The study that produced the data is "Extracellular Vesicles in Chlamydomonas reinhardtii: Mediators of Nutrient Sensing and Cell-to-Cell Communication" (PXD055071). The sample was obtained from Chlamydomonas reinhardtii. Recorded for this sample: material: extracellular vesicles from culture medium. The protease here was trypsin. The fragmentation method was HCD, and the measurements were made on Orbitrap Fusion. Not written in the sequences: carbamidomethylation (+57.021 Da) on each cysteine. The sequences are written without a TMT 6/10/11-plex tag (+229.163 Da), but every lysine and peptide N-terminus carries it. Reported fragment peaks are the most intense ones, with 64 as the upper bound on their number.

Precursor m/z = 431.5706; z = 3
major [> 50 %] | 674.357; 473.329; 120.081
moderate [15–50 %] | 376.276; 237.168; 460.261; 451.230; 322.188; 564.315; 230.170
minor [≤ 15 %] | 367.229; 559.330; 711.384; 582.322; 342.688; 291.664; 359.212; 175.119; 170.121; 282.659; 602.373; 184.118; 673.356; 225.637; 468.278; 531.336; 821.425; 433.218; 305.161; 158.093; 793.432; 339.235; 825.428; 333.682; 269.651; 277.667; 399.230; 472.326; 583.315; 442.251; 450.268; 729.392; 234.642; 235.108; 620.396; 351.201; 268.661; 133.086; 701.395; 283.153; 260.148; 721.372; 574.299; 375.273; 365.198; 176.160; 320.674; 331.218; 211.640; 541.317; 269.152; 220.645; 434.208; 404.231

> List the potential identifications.
HTNFLEFR (near certain)

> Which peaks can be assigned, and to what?
175.12: y1, 322.19: y2, 451.23: y3, 564.32: y4, 282.66: y4++, 711.38: y5, 825.43: y6, 367.23: b1, 184.12: b1++, 468.28: b2, 234.64: b2++, 582.32: b3, 291.66: b3++, 729.39: b4, 365.20: b4++, 158.09: y1-NH3, 305.16: y2-NH3, 433.22: y3-H2O, 434.21: y3-NH3, 450.27: b2-H2O, 225.64: b2-H2O++, 283.15: b3-NH3++, 339.24: a1, 701.40: a4, 120.08: F immonium, 230.17: tag ion
Probably co-isolated: ETVDFPK, 3+, precursor 431.92. Ions: 376.28: y1, 460.26: b2, 473.33: y2, 559.33: b3, 620.40: y3, 674.36: b4, 821.43: b5